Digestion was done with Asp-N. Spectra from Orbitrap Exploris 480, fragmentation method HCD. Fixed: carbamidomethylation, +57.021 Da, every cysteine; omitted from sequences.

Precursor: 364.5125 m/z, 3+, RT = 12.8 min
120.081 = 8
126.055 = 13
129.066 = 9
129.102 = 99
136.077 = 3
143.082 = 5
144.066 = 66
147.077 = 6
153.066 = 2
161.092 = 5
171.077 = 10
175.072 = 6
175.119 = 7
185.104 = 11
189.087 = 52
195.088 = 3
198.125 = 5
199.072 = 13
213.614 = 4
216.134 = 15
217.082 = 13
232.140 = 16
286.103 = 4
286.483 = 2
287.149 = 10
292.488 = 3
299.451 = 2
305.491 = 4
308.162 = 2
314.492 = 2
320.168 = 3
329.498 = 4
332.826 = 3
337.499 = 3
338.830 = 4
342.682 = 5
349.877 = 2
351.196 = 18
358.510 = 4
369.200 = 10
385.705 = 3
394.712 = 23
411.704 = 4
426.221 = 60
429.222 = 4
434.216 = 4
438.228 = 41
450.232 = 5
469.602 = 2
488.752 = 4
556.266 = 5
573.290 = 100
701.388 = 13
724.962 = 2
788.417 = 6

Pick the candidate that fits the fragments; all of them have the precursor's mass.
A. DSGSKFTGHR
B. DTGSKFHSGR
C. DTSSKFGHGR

Answer: C (DTSSKFGHGR). Ion matches (b and y): 4 for A, 5 for B and 15 for C.

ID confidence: 99%
Fragment assignments:
F immonium 120.081
internal-SS-CO 147.077
internal-SS 175.072
y(1) 175.119
y(3)^2+ 185.104
a(2) 189.087
internal-GH 195.088
internal-SK-H2O 198.125
b(2)-H2O 199.072
y(4)^2+ 213.614
internal-SK 216.134
b(2) 217.082
y(2) 232.140
b(3)-H2O 286.103
y(5)^2+ 287.149
y(8)^3+ 292.488
y(6)-NH3^2+ 342.682
y(6)^2+ 351.196
prec-H2O^3+ 358.510
y(3) 369.200
y(7)-H2O^2+ 385.705
y(7)^2+ 394.712
y(4) 426.221
y(8)-H2O^2+ 429.222
y(8)^2+ 438.228
internal-SSKF 450.232
y(9)^2+ 488.752
y(5)-NH3 556.266
y(5) 573.290
y(6) 701.388
y(7) 788.417